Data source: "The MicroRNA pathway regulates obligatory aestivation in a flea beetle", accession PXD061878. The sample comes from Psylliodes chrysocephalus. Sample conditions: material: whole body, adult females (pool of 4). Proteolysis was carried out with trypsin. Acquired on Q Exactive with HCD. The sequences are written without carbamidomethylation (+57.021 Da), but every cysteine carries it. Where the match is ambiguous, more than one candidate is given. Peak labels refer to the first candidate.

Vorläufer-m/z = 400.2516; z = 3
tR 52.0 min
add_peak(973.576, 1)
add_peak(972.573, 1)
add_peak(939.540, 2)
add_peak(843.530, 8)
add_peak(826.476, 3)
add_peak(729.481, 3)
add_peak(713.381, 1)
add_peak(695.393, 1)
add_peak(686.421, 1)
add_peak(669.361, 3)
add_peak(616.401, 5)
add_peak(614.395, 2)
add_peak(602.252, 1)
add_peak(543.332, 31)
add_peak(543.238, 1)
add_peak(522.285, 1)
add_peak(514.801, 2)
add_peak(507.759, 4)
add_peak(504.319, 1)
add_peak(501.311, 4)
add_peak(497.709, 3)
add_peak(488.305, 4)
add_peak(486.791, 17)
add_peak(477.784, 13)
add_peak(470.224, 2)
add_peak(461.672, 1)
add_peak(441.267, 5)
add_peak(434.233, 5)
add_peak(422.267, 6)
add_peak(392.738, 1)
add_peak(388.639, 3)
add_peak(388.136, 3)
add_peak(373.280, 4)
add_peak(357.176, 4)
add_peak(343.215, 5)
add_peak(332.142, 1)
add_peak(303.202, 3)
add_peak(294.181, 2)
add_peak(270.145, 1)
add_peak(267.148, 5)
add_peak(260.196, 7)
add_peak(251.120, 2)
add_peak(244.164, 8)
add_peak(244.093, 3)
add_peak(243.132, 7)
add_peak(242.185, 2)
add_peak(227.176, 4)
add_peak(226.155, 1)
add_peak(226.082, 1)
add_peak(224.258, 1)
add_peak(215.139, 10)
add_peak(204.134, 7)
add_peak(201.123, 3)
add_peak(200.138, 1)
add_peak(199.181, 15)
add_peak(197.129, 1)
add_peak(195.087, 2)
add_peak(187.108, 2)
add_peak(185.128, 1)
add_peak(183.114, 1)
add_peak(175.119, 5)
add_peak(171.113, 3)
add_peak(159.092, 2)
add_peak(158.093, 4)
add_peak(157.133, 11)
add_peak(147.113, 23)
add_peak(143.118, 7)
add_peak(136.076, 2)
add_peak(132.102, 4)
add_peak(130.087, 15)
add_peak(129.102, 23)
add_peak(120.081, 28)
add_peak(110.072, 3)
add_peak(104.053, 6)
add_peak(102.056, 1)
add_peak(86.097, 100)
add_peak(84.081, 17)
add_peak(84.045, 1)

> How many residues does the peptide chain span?
The peptide is 10 residues long.

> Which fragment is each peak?
147.113 [y(1) +K]; 260.196 [y(2) +L]; 373.280 [y(3) +L]; 488.305 [y(4) +D]; 616.401 [y(5) +K]; 729.481 [y(6) +L]; 843.530 [y(7) +N]; 422.267 [y(7) 2+]; 972.573 [y(8) +E]; 486.791 [y(8) 2+]; 543.332 [y(9) 2+ +L]; 227.176 [b(2) +IL]; 826.476 [b(7)]; 939.540 [b(8) +L]; 129.102 [y(1)-H2O]; 130.087 [y(1)-NH3]; 242.185 [y(2)-H2O]; 477.784 [y(8)-H2O 2+]; 199.181 [a(2)]; 215.139 [int. LE-CO]; 226.082 [int. EN-H2O]; 243.132 [int. LE]; 244.093 [int. EN]; 357.176 [int. LEN]; 84.045 [imm. E-H2O]; 84.081 [imm. K-NH3]; 86.097 [imm. L/I]; 102.056 [imm. E]; 973.576 [y(8) isotope]

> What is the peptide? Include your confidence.
ILENLKDLLK
Confidence in the match: secure, 99%
Other possibilities: none

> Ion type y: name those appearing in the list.
y1, y2, y3, y4, y5, y6, y7, y8 and y9.

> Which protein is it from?
Armadillo repeat-containing protein 6 (PSYICH_LOCUS8215, A0A9P0CWU3), residues 189 to 198.

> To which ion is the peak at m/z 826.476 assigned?
What appears at m/z 826.476 is b(7), namely the first 7 residues (ILENLKD), charge 1+.